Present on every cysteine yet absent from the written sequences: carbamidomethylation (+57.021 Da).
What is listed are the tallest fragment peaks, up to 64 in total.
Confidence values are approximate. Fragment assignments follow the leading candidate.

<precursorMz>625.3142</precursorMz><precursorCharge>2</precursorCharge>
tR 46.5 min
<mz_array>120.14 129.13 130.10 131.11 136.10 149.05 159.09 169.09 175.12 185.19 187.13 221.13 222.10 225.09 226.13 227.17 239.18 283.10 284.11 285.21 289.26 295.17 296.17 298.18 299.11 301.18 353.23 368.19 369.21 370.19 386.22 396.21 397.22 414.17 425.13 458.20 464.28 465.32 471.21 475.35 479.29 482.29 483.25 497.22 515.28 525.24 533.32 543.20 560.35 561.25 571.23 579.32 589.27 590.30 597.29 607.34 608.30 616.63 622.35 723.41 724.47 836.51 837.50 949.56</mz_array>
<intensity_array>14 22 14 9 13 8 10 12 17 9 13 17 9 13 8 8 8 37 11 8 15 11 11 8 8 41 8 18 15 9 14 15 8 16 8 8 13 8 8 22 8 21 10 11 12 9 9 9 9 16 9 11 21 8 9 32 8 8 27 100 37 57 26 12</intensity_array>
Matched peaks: 120.14 -> imm. F, 159.09 -> a2+, 169.09 -> b2-H2O+, 175.12 -> y1+, 187.13 -> b2+, 283.10 -> b3-H2O+, 289.26 -> y2+, 301.18 -> b3+, 386.22 -> a4+, 396.21 -> b4-H2O+, 414.17 -> b4+, 475.35 -> y4+ or y8++, 616.63 -> p-H2O++, 622.35 -> y5+, 723.41 -> y6+, 724.47 -> y6+ 13C, 836.51 -> y7+, 837.50 -> y7+ 13C, 949.56 -> y8+
Top hit: EGNLITFGENR
Probability: 99%
Chemical formula: C53H84N16O19
Precursor error: +3.2 ppm
Bonds covered: 7 of 10
Source protein: Regulator of chromosome condensation (Tb08.10K10.390, Q57YT1)
Organism: Trypanosoma brucei
Observed mass: 1248.614 Da

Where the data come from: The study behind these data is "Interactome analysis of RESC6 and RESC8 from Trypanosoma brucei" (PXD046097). The sample originates from Trypanosoma brucei. Conditions of this sample: strain: procyclic form 29-13; material: mitochondrial extract; extract: streptavidin pulldown of biotinylated proteins; genotype: RESC6-TurboID, RESC14 RNAi. Protease for the digest: trypsin. Instrument: Orbitrap Fusion Lumos (fragmentation by HCD). Low-resolution MS/MS; allow 0.5 m/z on fragment masses.